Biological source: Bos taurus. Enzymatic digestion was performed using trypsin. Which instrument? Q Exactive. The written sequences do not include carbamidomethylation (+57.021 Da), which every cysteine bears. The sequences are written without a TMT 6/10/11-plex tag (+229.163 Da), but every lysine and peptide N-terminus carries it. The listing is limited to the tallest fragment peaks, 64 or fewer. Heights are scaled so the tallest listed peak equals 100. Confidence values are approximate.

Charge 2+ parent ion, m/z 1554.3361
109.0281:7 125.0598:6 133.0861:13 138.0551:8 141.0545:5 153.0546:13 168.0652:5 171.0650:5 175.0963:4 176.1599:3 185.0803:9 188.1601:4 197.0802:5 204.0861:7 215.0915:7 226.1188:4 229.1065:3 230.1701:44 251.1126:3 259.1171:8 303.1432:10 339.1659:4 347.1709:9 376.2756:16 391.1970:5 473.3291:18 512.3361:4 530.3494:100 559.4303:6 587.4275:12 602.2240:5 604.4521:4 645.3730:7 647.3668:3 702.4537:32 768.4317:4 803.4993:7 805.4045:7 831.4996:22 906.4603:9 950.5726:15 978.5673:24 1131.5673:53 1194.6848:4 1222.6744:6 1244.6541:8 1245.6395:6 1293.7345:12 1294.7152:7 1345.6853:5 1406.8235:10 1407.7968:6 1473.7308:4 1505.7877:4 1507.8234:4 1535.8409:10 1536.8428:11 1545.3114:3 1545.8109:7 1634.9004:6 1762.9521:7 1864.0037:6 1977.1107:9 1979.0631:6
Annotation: 376.2756 is y1 +K, 473.3291 is y2 +P, 530.3494 is y3 +G, 645.3730 is y4 +D, 805.4045 is y5 +C, 906.4603 is y6 +T, 1131.5673 is y8 +PQ, 1244.6541 is y9 +L, 1345.6853 is y10 +T, 1473.7308 is y11 +Q, 587.4275 is b1 +K, 702.4537 is b2 +D, 831.4996 is b3 +E, 978.5673 is b4 +F, 1222.6744 is b6 +PF, 1293.7345 is b7 +A, 1406.8235 is b8 +L, 1535.8409 is b9 +E, 1634.9004 is b10 +V, 1762.9521 is b11 +Q, 1864.0037 is b12 +T, 1977.1107 is b13 +L, 512.3361 is y3-H2O, 559.4303 is a1, 803.4993 is a3, 950.5726 is a4, 1194.6848 is a6, 1545.3114 is p-H2O^2, 1545.8109 is p-NH3^2, 226.1188 is int. PQ, 602.2240 is int. PQTCD, 230.1701 is intact tag, 1536.8428 is b9 iso1
Interpretation: KDEFPFALEVQTLPQTCDGPK
Probability: 99%
Chemical formula: C132[13C]12H226N29[15N]3O41S | Mass error: -1.3 ppm | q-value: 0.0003 | Source protein: Alpha-2-macroglobulin (A2M, Q7SIH1) | Organism: Bos taurus | Measured neutral mass: 3106.658 Da | Order not fixed by the main ion series: P5-F6, P14-Q15